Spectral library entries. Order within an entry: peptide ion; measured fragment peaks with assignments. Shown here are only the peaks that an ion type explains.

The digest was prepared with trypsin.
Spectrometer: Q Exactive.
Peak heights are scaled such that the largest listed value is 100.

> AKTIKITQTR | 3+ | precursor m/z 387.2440
101.07	6	imm. Q
158.09	6	y1-NH3+
175.12	26	y1+
183.11	14	b2-NH3+
200.14	33	b2+
373.73	15	y6++
404.22	25	y3+
414.27	7	b4+
480.79	9	y8++
505.27	100	y4+
618.35	75	y5+
746.45	25	y6+
Confidence in the match: firm

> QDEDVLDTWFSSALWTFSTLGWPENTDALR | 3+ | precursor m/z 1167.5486
101.07	2	a1+
120.08	14	imm. F
159.09	37	imm. W
175.12	11	y1+
221.13	3	int TF-CO
249.12	2	int TF
359.19	2	int SSAL
359.24	7	y3+
360.11	3	int DED
373.14	3	b3+
458.23	3	y8++
459.17	2	int DEDV
470.15	2	b4-H2O+
471.13	5	b4-NH3+
474.27	3	y4+
488.16	5	b4+
559.23	2	a5+
570.20	8	b5-NH3+
575.31	2	y5+
587.23	8	b5+
689.36	3	y6+
815.35	3	b7+
899.36	3	b8-NH3+
915.45	100	y8+
1084.46	3	b9-H2O+
1085.45	3	b9-NH3+
1101.53	18	y9+
1158.55	51	y10+
1249.54	2	b10+
1271.63	7	y11+
1372.67	3	y12+
1459.70	5	y13+
1606.76	2	y14+
1607.74	5	b14+
1707.80	2	y15+
1708.81	3	y15+ isotope
Confidence in the match: firm